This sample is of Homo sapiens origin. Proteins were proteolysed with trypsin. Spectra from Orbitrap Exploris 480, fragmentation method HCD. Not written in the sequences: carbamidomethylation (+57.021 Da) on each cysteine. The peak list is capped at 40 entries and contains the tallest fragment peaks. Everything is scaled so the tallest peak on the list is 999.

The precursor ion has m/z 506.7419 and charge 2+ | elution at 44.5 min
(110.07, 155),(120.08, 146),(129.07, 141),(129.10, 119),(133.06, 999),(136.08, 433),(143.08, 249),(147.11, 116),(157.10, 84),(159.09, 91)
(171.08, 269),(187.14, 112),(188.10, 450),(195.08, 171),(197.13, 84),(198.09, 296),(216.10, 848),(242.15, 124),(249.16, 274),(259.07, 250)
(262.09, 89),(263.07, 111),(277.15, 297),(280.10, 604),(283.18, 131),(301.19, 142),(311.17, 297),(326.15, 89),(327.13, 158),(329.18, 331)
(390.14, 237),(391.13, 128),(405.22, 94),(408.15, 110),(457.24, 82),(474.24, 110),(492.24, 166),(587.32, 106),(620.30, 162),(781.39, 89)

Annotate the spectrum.
y1 (133.06), immonium Y (136.08), a2 (188.10), b2-H2O (198.09), b2 (216.10), int(LQ) (242.15), int(LY-CO) (249.16), y2-H2O (262.09), y2-NH3 (263.07), int(LY) (277.15), y2 (280.10), a3 (301.19), b3-H2O (311.17), b3 (329.18), y3-H2O (390.14), y3-NH3 (391.13), int(YLQ) (405.22), y3 (408.15), y4-CH4SO (457.24), b4-H2O (474.24), b4 (492.24), b5-H2O (587.32), y5-CH4SO (620.30)

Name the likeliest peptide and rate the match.
NTLYLQM[Oxidation]N
Probability correct: 0.99
Also possible: none

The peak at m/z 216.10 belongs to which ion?
m/z 216.10 is labelled b2, which refers to the first 2 residues (NT), charge 1+.

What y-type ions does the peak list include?
y1, y2 and y3.

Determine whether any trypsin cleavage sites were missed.
No missed cleavages.

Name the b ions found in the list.
b2, b3 and b4.